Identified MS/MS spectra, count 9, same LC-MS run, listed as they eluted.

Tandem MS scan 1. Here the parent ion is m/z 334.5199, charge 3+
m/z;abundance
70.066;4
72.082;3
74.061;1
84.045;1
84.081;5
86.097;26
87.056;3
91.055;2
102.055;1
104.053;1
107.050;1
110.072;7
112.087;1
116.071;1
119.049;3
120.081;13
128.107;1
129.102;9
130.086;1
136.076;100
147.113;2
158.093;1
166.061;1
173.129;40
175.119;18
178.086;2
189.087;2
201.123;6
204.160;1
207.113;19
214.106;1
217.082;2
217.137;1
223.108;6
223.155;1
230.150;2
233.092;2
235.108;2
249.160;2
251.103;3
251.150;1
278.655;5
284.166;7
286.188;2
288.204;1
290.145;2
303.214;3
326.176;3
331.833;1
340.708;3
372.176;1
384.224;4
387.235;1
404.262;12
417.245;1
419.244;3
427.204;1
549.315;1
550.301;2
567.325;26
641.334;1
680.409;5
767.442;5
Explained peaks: 136.08 [Imm-Y] | 173.13 [int SL-CO] | 86.10 [Imm-L/I] | 567.33 [y4] | 207.11 [a2] | 175.12 [y1] | 404.26 [y3] | 284.17 [y4++] | 223.11 [int YS-CO] | 201.12 [int SL] | 767.44 [y6] | 84.08 [Imm-K-NH3] | 680.41 [y5] | 384.22 [y6++] | 251.10 [int YS] | 303.21 [y2] | 340.71 [y5++] | 286.19 [y2-NH3] | 230.15 [int TK] | 550.30 [y4-NH3] | 235.11 [b2] | 233.09 [int YS-H2O] | 112.09 [Imm-R-NH3] | 387.24 [y3-NH3] | 158.09 [y1-NH3] | 549.32 [y4-H2O] | 74.06 [Imm-T]
Candidate: AYSLYTKR [95%]
PTMs: none; Calculated mass: 1000.5342 Da; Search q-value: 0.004; Observed mass: 1000.538 Da

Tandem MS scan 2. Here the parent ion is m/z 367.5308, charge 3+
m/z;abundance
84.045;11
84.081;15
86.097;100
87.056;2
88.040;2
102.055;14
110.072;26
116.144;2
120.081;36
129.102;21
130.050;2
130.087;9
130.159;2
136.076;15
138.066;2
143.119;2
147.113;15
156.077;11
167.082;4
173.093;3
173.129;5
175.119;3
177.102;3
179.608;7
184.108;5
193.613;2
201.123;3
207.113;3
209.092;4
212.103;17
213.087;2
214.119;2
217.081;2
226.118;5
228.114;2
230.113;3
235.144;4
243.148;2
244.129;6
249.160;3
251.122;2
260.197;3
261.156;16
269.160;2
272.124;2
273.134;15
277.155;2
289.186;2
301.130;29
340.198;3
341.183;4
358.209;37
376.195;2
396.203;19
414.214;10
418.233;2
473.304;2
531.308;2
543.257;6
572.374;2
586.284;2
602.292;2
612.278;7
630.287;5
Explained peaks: 86.10 [Imm-L/I] | 358.21 [y3] | 301.13 [b2] | 110.07 [Imm-H] | 129.10 [y1-H2O] | 396.20 [b3-H2O] | 212.10 [int PN] | 261.16 [y2] | 273.13 [a2] | 136.08 [Imm-Y] | 84.08 [Imm-K-NH3] | 147.11 [y1] | 102.06 [Imm-E] | 84.05 [Imm-E-H2O] | 414.21 [b3] | 130.09 [y1-NH3] | 612.28 [b5-H2O] | 179.61 [y3++] | 244.13 [y2-NH3] | 543.26 [b4] | 630.29 [b5] | 184.11 [int PN-CO] | 173.13 [int SL-CO] | 341.18 [y3-NH3] | 249.16 [int YL-CO] | 201.12 [int SL] | 340.20 [y3-H2O] | 87.06 [Imm-N] | 602.29 [a5] | 217.08 [int ES] | 277.16 [int YL]
Candidate: HYLESLPNK [99%]
PTMs: none; Calculated mass: 1099.5662 Da; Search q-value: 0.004; Observed mass: 1099.571 Da

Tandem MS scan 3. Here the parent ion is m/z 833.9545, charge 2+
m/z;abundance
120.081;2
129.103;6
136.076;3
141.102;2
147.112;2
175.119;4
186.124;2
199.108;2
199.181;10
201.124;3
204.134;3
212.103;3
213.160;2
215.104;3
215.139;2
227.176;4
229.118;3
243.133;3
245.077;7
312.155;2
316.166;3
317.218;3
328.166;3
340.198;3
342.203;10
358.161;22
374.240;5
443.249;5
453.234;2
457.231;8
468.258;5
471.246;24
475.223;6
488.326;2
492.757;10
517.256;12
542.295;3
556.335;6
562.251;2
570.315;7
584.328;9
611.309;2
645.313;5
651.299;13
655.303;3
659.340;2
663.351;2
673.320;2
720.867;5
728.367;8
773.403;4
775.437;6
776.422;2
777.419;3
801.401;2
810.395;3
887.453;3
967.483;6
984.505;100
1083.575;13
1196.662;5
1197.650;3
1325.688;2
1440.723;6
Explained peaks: 984.51 [y8] | 471.25 [b4] | 358.16 [int IDE] | 1083.58 [y9] | 517.26 [y4] | 199.18 [a2] | 492.76 [y8++] | 342.20 [b3] | 584.33 [b5] | 457.23 [int DELV] | 245.08 [int DE] | 967.48 [y8-NH3] | 1440.72 [y12] | 556.34 [a5] | 645.31 [y5] | 1196.66 [y10] | 468.26 [int PNKQ] | 443.25 [a4] | 720.87 [y12++] | 227.18 [b2] | 773.40 [y6] | 175.12 [y1] | 201.12 [int ID-CO] | 243.13 [int EL] | 887.45 [y7] | 229.12 [int ID] | 340.20 [int PNK] | 212.10 [int PN] | 777.42 [y13++] | 542.30 [y9++] | 1325.69 [y11] | 213.16 [int LV] | 453.23 [b4-H2O] | 663.35 [y11++] | 215.14 [int EL-CO]
Candidate: LIDELVPNKQPNMR [99%]
PTMs: none; Calculated mass: 1665.8872 Da; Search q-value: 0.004; Observed mass: 1665.894 Da

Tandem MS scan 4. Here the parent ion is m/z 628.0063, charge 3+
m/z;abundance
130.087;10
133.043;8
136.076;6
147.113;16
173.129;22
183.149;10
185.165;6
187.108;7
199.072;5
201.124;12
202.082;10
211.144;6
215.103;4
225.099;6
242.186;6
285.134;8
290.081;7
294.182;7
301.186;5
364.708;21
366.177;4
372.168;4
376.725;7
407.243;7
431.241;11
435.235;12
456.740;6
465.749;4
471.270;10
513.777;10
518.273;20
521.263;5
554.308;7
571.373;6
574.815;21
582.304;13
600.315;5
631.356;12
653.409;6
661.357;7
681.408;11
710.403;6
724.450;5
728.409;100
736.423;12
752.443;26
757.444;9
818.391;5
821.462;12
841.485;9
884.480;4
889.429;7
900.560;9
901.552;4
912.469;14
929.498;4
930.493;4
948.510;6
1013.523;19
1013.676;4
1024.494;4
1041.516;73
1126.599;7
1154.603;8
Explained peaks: 728.41 [y6] | 1041.52 [b9] | 752.44 [b7] | 173.13 [int LS-CO] | 364.71 [y6++] | 518.27 [y4] | 1013.52 [a9] | 147.11 [y1] | 912.47 [b8] | 582.30 [int PLSHF] | 631.36 [y5] | 201.12 [int LS] | 435.24 [int PLSH] | 681.41 [b6] | 431.24 [y3] | 183.15 [int PI-CO] | 202.08 [b2] | 471.27 [b4] | 130.09 [y1-NH3] | 285.13 [int HF] | 133.04 [Imm-C(cam)] | 1154.60 [b10] | 290.08 [int C[Carbamidomethyl]E] | 1126.60 [a10] | 376.73 [b7++] | 294.18 [y2] | 225.10 [int SH] | 653.41 [a6] | 211.14 [int PI] | 456.74 [b8++] | 710.40 [y6-H2O] | 724.45 [a7] | 521.26 [b9++] | 884.48 [a8] | 372.17 [int SHF] | 1024.49 [b9-NH3]
Candidate: SNLRPIAC[Carbamidomethyl]EIPLSHFK [99%]
PTMs: carbamidomethylation on C8; Calculated mass: 1880.9931 Da; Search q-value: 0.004; Observed mass: 1880.997 Da

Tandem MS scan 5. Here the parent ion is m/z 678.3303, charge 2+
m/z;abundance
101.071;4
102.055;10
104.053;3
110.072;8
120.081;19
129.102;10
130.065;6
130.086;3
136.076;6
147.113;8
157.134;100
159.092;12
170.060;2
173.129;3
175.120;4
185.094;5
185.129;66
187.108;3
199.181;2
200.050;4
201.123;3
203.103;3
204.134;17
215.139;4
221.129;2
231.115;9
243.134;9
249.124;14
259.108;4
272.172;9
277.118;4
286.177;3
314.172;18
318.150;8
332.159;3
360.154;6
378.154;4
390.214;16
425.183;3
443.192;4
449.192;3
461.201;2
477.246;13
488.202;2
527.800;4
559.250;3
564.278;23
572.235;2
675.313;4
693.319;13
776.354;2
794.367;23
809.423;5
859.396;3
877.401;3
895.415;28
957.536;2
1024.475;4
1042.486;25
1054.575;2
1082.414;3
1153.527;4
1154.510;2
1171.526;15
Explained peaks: 157.13 [a2] | 185.13 [b2] | 895.42 [y8] | 1042.49 [y9] | 564.28 [y5] | 794.37 [y7] | 120.08 [Imm-F] | 314.17 [b3] | 204.13 [y2] | 390.21 [y3] | 1171.53 [y10] | 249.12 [int FT] | 693.32 [y6] | 477.25 [y4] | 159.09 [Imm-W] | 102.06 [Imm-E] | 129.10 [y1-H2O] | 243.13 [int LE] | 147.11 [y1] | 185.09 [int TT-H2O] | 277.12 [int EF] | 675.31 [y6-H2O] | 215.14 [int LE-CO] | 1153.53 [y10-H2O] | 259.11 [int EF-H2O] | 1024.48 [y9-H2O] | 130.09 [y1-NH3] | 187.11 [y2-NH3] | 877.40 [y8-H2O] | 203.10 [int TT] | 286.18 [a3] | 1154.51 [y10-NH3] | 221.13 [int FT-CO] | 776.35 [y7-H2O]
Candidate: ALEFTTESSWGK [99%]
PTMs: none; Calculated mass: 1354.6405 Da; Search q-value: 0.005; Observed mass: 1354.646 Da

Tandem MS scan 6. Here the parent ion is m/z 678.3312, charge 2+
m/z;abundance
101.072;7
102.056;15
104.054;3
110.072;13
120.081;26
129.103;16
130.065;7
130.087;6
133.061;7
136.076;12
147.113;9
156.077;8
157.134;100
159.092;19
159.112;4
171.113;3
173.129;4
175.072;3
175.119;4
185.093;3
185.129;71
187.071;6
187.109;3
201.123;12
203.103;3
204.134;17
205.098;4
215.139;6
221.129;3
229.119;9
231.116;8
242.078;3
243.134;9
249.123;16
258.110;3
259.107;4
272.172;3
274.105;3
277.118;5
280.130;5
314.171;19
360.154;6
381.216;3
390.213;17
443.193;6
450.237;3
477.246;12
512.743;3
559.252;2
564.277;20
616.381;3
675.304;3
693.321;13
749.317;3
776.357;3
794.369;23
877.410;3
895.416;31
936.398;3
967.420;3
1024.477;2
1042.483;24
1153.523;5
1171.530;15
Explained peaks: 157.13 [a2] | 185.13 [b2] | 895.42 [y8] | 120.08 [Imm-F] | 1042.48 [y9] | 794.37 [y7] | 564.28 [y5] | 159.09 [Imm-W] | 314.17 [b3] | 390.21 [y3] | 204.13 [y2] | 129.10 [y1-H2O] | 249.12 [int FT] | 1171.53 [y10] | 102.06 [Imm-E] | 693.32 [y6] | 477.25 [y4] | 147.11 [y1] | 243.13 [int LE] | 130.09 [y1-NH3] | 215.14 [int LE-CO] | 1153.52 [y10-H2O] | 277.12 [int EF] | 259.11 [int EF-H2O] | 185.09 [int TT-H2O] | 187.11 [y2-NH3] | 675.30 [y6-H2O] | 175.07 [int SS] | 221.13 [int FT-CO] | 877.41 [y8-H2O] | 512.74 [y9-H2O++] | 776.36 [y7-H2O] | 203.10 [int TT] | 1024.48 [y9-H2O]
Candidate: ALEFTTESSWGK [99%]
PTMs: none; Calculated mass: 1354.6405 Da; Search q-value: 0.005; Observed mass: 1354.648 Da

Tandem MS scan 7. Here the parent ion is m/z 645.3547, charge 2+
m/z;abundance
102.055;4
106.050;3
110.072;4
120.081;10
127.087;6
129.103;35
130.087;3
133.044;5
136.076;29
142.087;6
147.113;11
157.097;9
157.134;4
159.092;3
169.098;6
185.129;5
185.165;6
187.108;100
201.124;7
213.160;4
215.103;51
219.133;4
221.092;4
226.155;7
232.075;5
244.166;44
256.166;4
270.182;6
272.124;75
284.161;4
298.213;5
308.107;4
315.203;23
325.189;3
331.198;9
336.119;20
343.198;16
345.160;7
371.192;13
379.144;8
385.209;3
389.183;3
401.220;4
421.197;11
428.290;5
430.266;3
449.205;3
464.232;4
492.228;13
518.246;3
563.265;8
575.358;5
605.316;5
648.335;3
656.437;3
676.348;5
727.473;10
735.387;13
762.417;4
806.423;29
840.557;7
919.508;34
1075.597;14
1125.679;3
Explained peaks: 187.11 [a2] | 272.12 [b3] | 215.10 [b2] | 244.17 [y2] | 129.10 [y1-H2O] | 919.51 [y8] | 806.42 [y7] | 315.20 [y3] | 343.20 [a4] | 1075.60 [y10] | 492.23 [int LAC[Carbamidomethyl]F] | 735.39 [y6] | 371.19 [b4] | 147.11 [y1] | 120.08 [Imm-F] | 157.10 [int VG] | 379.14 [int AC[Carbamidomethyl]F] | 226.16 [y2-H2O] | 345.16 [int LAC[Carbamidomethyl]] | 270.18 [int GVL] | 169.10 [int AP] | 185.17 [int VL-CO] | 185.13 [int LA] | 575.36 [y5] | 133.04 [Imm-C(cam)] | 232.08 [int AC[Carbamidomethyl]] | 428.29 [y4] | 308.11 [int C[Carbamidomethyl]F] | 256.17 [int VGV] | 157.13 [int LA-CO] | 213.16 [int VL] | 130.09 [y1-NH3]
Candidate: DVGVLAC[Carbamidomethyl]FLAPK [99%]
PTMs: carbamidomethylation on C7; Calculated mass: 1288.6849 Da; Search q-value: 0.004; Observed mass: 1288.695 Da

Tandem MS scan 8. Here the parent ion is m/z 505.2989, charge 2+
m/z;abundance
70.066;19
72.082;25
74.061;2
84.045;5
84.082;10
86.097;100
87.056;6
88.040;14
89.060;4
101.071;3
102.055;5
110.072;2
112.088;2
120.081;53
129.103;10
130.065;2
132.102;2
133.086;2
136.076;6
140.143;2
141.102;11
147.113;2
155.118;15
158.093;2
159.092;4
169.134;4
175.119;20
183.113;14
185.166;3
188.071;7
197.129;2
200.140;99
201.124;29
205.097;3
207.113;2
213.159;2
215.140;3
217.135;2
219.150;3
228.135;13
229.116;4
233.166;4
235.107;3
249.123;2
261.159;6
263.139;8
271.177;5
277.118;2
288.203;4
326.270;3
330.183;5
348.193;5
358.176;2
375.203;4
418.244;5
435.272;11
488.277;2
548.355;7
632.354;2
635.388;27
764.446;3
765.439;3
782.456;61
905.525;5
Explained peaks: 86.10 [Imm-L/I] | 200.14 [a2] | 782.46 [y6] | 120.08 [Imm-F] | 201.12 [int SI] | 635.39 [y5] | 175.12 [y1] | 183.11 [int SI-H2O] | 228.14 [b2] | 435.27 [y3] | 548.36 [y4] | 261.16 [int IF] | 87.06 [a1] | 348.19 [int IFS] | 271.18 [y2-NH3] | 330.18 [int IFS-H2O] | 418.24 [y3-NH3] | 233.17 [int IF-CO] | 375.20 [b3] | 288.20 [y2] | 235.11 [int FS] | 764.45 [y6-H2O] | 207.11 [int FS-CO] | 158.09 [y1-NH3] | 358.18 [b3-NH3] | 112.09 [Imm-R-NH3]
Candidate: NIFSIFLR [99%]
PTMs: none; Calculated mass: 1008.5757 Da; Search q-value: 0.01; Observed mass: 1008.583 Da

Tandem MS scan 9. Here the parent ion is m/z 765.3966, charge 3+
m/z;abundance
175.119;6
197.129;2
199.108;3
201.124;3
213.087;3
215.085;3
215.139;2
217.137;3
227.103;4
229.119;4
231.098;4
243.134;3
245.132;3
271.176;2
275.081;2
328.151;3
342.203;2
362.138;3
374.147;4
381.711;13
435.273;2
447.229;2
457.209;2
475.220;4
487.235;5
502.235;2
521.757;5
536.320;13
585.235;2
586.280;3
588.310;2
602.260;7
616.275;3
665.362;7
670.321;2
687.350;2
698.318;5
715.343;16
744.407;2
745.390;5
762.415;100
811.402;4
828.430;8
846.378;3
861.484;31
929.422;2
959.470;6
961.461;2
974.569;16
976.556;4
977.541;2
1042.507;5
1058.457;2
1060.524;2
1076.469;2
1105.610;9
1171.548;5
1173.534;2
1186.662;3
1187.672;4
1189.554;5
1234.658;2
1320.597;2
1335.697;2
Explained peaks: 762.42 [y6] | 861.48 [y7] | 974.57 [y8] | 715.34 [b6] | 381.71 [y6++] | 536.32 [y4] | 1105.61 [y9] | 828.43 [b7] | 665.36 [y5] | 175.12 [y1] | 959.47 [b8] | 1189.55 [b10] | 698.32 [b6-NH3] | 745.39 [y6-NH3] | 1042.51 [b9-H2O] | 1171.55 [b10-H2O] | 487.24 [int IC[Carbamidomethyl]NV] | 475.22 [int LMTE] | 229.12 [b2] | 231.10 [int TE] | 374.15 [int C[Carbamidomethyl]NV] | 811.40 [b7-NH3] | 227.10 [int PE] | 217.14 [int LM-CO] | 362.14 [int MTE] | 616.28 [b5] | 201.12 [a2] | 245.13 [int LM] | 199.11 [int PE-CO] | 213.09 [int TE-H2O] | 328.15 [int PET] | 1234.66 [y10] | 275.08 [int C[Carbamidomethyl]N] | 435.27 [y3] | 342.20 [b3] | 687.35 [a6] | 1335.70 [y11] | 197.13 [int VP] | 1060.52 [b9] | 1320.60 [b11] | 502.24 [b4] | 271.18 [y2-NH3] | 744.41 [y6-H2O]
Candidate: IDIC[Carbamidomethyl]NVLMTEMIVPETFIR [99%]
PTMs: carbamidomethylation on C4; Calculated mass: 2293.1520 Da; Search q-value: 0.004; Observed mass: 2293.168 Da

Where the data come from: The digest was prepared with trypsin. The instrument in this experiment was Q Exactive.